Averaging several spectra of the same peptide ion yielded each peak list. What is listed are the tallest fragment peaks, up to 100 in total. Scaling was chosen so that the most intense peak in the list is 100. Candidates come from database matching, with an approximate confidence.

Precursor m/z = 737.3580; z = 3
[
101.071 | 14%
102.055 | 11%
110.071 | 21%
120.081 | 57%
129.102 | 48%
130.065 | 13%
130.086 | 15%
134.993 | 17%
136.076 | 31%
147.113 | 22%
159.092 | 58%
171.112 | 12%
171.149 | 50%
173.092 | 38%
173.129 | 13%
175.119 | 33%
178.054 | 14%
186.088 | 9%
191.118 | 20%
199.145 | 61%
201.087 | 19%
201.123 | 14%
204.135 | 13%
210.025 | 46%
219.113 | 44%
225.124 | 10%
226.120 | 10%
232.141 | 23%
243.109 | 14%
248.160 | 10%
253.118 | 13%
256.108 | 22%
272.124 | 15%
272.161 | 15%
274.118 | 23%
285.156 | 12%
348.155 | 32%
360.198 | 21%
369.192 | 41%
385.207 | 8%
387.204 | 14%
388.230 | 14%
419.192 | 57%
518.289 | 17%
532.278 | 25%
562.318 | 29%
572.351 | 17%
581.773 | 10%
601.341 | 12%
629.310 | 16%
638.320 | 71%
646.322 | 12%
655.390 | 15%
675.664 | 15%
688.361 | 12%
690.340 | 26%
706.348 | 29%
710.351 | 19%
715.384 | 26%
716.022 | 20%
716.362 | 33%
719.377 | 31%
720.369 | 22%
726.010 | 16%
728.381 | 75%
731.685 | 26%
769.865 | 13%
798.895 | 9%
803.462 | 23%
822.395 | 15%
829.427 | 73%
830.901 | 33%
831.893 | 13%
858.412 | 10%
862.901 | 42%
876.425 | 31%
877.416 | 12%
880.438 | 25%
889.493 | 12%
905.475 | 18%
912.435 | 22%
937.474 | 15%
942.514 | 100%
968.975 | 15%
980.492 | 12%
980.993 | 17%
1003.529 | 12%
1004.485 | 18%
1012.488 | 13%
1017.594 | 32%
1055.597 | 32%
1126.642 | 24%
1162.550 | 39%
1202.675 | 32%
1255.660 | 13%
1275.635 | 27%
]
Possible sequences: {"WSLVGEHNM(ox)HNGLM(ox)AIAAAR": 0.98}
Chemical formula: C94H148N30O28S2
Theoretical neutral mass: 2209.0521 Da
Protein's organism: Escherichia coli
Stretches of unproven order: G5-E6, H7-H10, G12-L13, A15-I16
Assignments: y1 175.119 | y4 388.230 | y6 572.351 | y7 719.377 | y7++ 360.198 | y9 889.493 | y10 1003.529 | y14++ 769.865 | y16++ 862.901 | y17++ 912.435 | y18++ 968.975 | y18+++ 646.322 | y19++ 1012.488 | b2 274.118 | b3 387.204 | y7-CH4SO 655.390 | y16-CH4SO++ 830.901 | y17-CH4SO++ 880.438 | y19-CH4SO++ 980.492 | b2-H2O 256.108 | b3-H2O 369.192 | precursor-CH4SO+++ 716.022 | precursor-NH3+++ 731.685 | immonium E 102.055 | immonium H 110.071 | immonium W 159.092 | precursor-CH4SO+++ 13C 716.362 | y7 13C 720.369 | y19-CH4SO++ 13C 980.993

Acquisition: This sample is of Escherichia coli origin. Fragmentation: HCD.